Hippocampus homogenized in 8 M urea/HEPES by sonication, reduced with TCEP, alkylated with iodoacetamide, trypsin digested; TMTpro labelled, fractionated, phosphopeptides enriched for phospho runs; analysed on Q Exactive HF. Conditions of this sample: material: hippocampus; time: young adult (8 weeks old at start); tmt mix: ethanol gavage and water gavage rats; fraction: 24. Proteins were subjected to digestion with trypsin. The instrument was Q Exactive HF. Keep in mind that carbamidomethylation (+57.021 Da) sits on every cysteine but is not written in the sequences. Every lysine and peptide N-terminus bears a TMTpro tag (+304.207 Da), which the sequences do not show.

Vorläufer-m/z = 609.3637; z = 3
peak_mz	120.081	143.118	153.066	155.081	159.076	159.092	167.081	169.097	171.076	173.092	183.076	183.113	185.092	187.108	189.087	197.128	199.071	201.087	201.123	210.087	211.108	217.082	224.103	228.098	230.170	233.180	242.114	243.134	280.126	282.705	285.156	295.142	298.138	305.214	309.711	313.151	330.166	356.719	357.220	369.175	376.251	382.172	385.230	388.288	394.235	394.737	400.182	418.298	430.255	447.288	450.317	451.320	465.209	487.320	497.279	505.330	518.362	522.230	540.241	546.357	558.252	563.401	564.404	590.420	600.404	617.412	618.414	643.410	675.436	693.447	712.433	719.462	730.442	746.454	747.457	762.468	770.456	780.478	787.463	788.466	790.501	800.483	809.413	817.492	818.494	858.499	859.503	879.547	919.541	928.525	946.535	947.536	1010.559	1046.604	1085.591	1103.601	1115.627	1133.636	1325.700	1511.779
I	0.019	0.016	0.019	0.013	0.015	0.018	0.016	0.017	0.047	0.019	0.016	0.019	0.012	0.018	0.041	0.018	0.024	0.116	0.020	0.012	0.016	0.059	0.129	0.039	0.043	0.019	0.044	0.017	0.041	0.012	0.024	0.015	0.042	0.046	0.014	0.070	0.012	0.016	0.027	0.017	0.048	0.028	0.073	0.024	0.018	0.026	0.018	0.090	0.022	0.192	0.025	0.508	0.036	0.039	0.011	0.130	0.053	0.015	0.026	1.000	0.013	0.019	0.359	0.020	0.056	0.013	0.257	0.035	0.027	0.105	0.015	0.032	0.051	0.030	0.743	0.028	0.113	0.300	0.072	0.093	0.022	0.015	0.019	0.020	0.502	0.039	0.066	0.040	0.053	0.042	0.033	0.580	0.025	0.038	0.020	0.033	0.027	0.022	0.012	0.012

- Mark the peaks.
  747.457 = b4+, 947.536 = b6+, 451.320 = y1+, 818.494 = b5+, 564.404 = y2+, 780.478 = y4+, 618.414 = b3+, 505.330 = b2+, 201.087 = int(EA), 693.447 = y3+, 418.298 = b1+, 217.082 = int(SE), 600.404 = b3-H2O+, 919.541 = a6+, 305.214 = intact tag, 189.087 = int(SE-CO), 879.547 = y5+, 487.320 = b2-H2O+, 1046.604 = b7+, 719.462 = a4+, 762.468 = y4-H2O+, 675.436 = y3-H2O+, 1115.627 = b8-H2O+, 199.071 = int(SE-H2O), 790.501 = a5+, 1133.636 = b8+, 590.420 = a3+, 201.123 = int(SL), 173.092 = int(EA-CO), 183.113 = int(SL-H2O), 187.108 = int(VS), 243.134 = int(LE), 169.097 = int(VS-H2O), 183.076 = int(EA-H2O), 800.483 = b5-H2O+, 330.166 = int(SLE), 282.705 = y2++

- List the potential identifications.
  LSLEAEVSELK, probability 0.99

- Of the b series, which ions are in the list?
  b1, b2, b3, b4, b5, b6, b7 and b8.

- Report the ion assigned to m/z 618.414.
  For m/z 618.414, the assignment is b3+: the first 3 residues (LSL), charge 1+.

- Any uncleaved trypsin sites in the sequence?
  The peptide contains none.

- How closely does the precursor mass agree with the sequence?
  Calculation gives m/z 609.3637, hence an error of -0.1 ppm.